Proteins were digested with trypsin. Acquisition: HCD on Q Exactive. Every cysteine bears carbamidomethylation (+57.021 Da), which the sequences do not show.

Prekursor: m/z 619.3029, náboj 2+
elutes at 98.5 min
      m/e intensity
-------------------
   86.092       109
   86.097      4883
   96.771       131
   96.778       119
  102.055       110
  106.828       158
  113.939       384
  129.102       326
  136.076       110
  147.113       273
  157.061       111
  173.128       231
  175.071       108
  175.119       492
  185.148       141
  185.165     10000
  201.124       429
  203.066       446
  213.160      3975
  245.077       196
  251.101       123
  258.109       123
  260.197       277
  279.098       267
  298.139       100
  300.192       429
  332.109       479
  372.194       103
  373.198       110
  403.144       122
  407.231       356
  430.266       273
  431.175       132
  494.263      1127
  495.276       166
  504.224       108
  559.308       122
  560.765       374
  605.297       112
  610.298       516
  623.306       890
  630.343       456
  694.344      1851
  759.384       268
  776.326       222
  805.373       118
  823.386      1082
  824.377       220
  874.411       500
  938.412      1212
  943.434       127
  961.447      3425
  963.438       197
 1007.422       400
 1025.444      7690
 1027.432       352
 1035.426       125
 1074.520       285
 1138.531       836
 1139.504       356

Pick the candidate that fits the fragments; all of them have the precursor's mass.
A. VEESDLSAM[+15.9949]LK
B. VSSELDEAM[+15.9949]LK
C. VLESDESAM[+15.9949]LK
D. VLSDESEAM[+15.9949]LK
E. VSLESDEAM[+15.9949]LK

D

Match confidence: confident
Marked peaks: imm L/I (86.097) | imm E (102.055) | y1-H2O (129.102) | y1 (147.113) | int LS-CO (173.128) | int SD-CO (175.071) | a2 (185.165) | int LS (201.124) | int SD (203.066) | b2 (213.160) | int DE (245.077) | y2 (260.197) | b3 (300.192) | int SDE (332.109) | y3 (407.231) | y9-H2O²⁺ (504.224) | y10-H2O²⁺ (560.765) | prec-H2O²⁺ (610.298) | y6-CH4SO (630.343) | y6 (694.344) | y7-CH4SO (759.384) | y7-H2O (805.373) | y7 (823.386) | y8-CH4SO (874.411) | y8 (938.412) | y9-CH4SO (961.447) | y9 (1025.444) | y10 (1138.531)